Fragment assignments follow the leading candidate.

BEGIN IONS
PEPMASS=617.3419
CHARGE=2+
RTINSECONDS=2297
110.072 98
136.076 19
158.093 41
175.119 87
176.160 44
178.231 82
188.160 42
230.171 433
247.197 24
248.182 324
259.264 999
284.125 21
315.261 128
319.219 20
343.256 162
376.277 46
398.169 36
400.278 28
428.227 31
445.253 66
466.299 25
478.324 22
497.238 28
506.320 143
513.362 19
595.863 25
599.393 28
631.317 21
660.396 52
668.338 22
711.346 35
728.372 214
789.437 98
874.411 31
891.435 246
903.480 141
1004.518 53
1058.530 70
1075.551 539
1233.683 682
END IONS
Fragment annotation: [(175.119, "y1 +R"), (445.253, "y4 +NVG"), (631.317, "y6 +GE"), (728.372, "y7 +P"), (891.435, "y8 +Y"), (343.256, "b1 +(tmt)-I"), (506.320, "b2 +Y"), (660.396, "b4 +PG"), (789.437, "b5 +E"), (903.480, "b6 +N"), (158.093, "y1-NH3"), (428.227, "y4-NH3"), (711.346, "y7-NH3"), (874.411, "y8-NH3"), (315.261, "a1"), (478.324, "a2"), (1233.683, "p"), (284.125, "internal PGE"), (398.169, "internal PGEN"), (497.238, "internal PGENV"), (136.076, "imm. Y"), (230.171, "tag ion")]
Best hit: (tmt)-IYPGENVGR
Confidence: 99%
Calculated mass: 1232.6716 Da
Intensity explained: 52%
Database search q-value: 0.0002
From protein: Large ribosomal subunit protein bL27 (rpmA, P05657)
Position in protein: 53-61
Observed mass: 1232.669 Da
Order not fixed by the main ion series: V7-G8

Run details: Organism of origin: Bacillus subtilis PY79. Cleavage enzyme: trypsin. Note that the instrument was Orbitrap Fusion.